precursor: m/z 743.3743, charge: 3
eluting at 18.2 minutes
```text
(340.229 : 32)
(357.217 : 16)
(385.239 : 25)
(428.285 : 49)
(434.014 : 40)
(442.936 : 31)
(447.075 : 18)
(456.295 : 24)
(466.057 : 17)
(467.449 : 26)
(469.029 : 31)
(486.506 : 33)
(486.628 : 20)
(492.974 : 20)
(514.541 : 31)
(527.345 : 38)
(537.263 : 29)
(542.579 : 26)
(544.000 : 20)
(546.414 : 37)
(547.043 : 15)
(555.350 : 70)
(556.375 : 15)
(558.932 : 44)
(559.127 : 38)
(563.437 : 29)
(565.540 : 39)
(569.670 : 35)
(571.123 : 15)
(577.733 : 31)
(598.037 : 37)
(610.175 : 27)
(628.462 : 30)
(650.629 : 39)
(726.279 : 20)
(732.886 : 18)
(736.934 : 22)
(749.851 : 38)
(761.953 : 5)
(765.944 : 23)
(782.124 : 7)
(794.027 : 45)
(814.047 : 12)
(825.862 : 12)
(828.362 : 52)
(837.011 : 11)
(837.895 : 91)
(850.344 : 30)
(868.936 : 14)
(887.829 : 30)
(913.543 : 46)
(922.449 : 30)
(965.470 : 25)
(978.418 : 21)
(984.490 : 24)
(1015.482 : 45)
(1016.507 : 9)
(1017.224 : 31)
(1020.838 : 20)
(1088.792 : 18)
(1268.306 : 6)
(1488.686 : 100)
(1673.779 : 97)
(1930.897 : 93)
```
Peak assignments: -
Possible identities: unassigned
Observed mass: 2227.101 Da

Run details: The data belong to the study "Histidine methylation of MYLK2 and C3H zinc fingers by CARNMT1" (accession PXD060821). The study's record names Caenorhabditis elegans and Homo sapiens. Enzymatic digestion was performed using trypsin. Spectra from timsTOF Pro.